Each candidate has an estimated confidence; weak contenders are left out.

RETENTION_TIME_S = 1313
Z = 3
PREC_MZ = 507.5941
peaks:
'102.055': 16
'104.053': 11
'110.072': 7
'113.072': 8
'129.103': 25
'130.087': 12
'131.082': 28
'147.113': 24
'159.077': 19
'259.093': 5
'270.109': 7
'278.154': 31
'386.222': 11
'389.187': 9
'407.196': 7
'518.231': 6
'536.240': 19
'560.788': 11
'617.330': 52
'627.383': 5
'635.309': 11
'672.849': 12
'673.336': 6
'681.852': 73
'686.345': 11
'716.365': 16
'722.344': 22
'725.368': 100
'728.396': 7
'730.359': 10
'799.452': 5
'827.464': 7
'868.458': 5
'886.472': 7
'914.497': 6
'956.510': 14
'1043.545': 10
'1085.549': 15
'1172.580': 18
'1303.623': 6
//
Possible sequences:
  ASEIRELSVEEMK, confident, 99%
PTMs: none
Calculated mass: 1519.7552 Da
Precursor error: +3.5 ppm
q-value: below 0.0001
Residues the ladder does not order: R5-E6
Peak assignments:
ion	m/z
imm. E	102.055
imm. M	104.053
y1-H2O	129.103
y1-NH3	130.087
a2	131.082
y1	147.113
b2	159.077
int(EE)	259.093
b3-H2O	270.109
y2	278.154
y3-H2O	389.187
y3	407.196
y4-H2O	518.231
y4	536.240
y9++	560.788
y10++	617.330
y5	635.309
y11-H2O++	672.849
y11-NH3++	673.336
y11++	681.852
b6	686.345
y12-H2O++	716.365
y6	722.344
y12++	725.368
b8-H2O	868.458
b8	886.472

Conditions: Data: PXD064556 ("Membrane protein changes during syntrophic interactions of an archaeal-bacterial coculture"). Species in the dataset: Nitratidesulfovibrio vulgaris str. Hildenborough and Methanococcus maripaludis S2. Peptides were produced with trypsin as the protease. Instrument and fragmentation method: Orbitrap Exploris 480, HCD.